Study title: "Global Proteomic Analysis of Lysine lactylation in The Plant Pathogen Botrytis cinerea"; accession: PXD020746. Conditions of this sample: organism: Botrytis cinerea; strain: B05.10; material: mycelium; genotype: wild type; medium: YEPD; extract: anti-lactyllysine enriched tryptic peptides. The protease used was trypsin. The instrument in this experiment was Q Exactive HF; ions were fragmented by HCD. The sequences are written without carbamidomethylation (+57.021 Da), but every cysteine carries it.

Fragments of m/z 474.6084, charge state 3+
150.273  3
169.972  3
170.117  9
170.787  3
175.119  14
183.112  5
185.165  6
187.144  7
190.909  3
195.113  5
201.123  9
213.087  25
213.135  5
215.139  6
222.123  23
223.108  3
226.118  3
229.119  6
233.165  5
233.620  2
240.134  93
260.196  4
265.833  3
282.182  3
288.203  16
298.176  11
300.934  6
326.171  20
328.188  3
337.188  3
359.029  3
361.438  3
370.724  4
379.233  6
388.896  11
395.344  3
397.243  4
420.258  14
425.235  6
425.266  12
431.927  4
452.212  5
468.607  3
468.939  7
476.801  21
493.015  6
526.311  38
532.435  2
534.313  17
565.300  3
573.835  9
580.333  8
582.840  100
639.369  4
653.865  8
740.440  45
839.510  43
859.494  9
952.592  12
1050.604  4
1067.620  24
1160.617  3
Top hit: EKPDLVK[hydroxyisobutyryl]THLR
Confidence in the match: 90%
PTMs: hydroxyisobutyrylation on K7 | Molecular formula: C63H108N18O19 | Share of listed intensity explained: 75% | Bond coverage: 9 of 10 | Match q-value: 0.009 | Specificity: one end was not made by the enzyme | Order taken from the database: E1-K2
Ion assignments:
* 175.119 = y1
* 288.203 = y2
* 425.266 = y3
* 213.135 = y3++
* 526.311 = y4
* 740.440 = y5
* 370.724 = y5++
* 839.510 = y6
* 420.258 = y6++
* 952.592 = y7
* 476.801 = y7++
* 1067.620 = y8
* 534.313 = y8++
* 582.840 = y9++
* 388.896 = y9+++
* 573.835 = y9-H2O++
* 240.134 = b2-H2O
* 337.188 = b3-H2O
* 452.212 = b4-H2O
* 565.300 = b5-H2O
* 468.607 = precursor-H2O+++
* 201.123 = internal DL-CO
* 213.087 = internal PD
* 229.119 = internal DL
* 326.171 = internal PDL
* 328.188 = internal DLV
* 639.369 = internal PDLVK[hydroxyisobutyryl]